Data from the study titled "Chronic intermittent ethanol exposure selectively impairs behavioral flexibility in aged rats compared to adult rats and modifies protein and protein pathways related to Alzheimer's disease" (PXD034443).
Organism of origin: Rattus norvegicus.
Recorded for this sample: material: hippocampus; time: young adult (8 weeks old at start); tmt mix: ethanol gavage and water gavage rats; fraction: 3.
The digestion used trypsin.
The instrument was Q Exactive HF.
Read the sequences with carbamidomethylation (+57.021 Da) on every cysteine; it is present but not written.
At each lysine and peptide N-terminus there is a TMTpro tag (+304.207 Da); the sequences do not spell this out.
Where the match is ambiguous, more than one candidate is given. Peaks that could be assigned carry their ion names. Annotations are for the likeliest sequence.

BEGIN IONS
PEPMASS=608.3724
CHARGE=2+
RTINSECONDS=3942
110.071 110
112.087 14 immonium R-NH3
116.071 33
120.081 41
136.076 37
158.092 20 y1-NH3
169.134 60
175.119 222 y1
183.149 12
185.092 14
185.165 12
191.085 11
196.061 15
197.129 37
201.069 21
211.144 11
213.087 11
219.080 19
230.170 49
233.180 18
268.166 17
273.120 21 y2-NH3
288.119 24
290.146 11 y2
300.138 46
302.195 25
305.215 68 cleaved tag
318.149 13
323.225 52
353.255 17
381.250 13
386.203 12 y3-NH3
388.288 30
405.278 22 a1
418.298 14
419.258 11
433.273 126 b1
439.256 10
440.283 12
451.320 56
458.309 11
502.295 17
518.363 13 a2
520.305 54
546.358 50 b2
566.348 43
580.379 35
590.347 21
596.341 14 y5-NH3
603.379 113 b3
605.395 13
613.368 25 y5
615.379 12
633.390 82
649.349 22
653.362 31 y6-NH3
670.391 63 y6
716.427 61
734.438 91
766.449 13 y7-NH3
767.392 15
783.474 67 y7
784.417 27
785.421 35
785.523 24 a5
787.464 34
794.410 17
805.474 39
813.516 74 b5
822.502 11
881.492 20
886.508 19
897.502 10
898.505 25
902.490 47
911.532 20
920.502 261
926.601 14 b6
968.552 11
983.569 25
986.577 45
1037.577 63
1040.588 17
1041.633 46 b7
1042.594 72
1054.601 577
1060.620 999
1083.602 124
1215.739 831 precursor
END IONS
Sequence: QIGPLIDR
Posterior probability: 0.99
Could also be: none found
Error: -0.4 ppm | Intensity explained: 33% | Bonds covered: 6 of 7 | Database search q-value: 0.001 | Neutral mass: 1214.730 Da